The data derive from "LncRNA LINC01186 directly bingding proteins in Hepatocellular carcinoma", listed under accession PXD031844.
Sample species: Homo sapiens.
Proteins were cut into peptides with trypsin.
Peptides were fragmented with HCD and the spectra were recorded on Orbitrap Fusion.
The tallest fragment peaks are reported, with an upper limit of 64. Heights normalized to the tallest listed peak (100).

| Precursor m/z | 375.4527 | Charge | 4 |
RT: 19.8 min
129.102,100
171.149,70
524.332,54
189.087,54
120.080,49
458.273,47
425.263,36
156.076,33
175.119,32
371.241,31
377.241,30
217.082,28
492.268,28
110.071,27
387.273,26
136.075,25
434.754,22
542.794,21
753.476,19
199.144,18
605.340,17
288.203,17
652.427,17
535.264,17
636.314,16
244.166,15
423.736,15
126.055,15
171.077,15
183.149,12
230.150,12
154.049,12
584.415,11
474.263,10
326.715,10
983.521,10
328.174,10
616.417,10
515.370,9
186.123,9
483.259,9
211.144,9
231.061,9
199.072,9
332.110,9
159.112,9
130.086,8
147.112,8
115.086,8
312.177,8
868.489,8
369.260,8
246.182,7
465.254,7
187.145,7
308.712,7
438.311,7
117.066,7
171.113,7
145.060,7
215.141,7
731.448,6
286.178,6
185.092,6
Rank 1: VVSETN[Deamidated]DTKVLRH
How sure: 99%
Modifications: deamidation on N6 | Calculated monoisotopic mass: 1497.7787 Da | Precursor error: +2.0 ppm | Explained intensity: 37% | Bond coverage: 11 of 12 | From protein: Keratin, type I cytoskeletal 18 (KRT18, P05783) | Residues: 418-430 | Protein's organism: Homo sapiens | Measured neutral mass: 1497.782 Da | Order taken from the database: none
Labelled peaks:
imm(H)	110.071
y1+	156.076
a2+	171.149
b2+	199.144
b3+	286.178
y2+	312.177
y5++	326.715
int. TN[Deamidated]D	332.110
int. VLR	369.260
y6++	377.241
y3+	425.263
y7++	434.754
y8-H2O++	483.259
y8++	492.268
y4+	524.332
y9++	542.794
y5+	652.427
y6+	753.476
y7+	868.489
y8+	983.521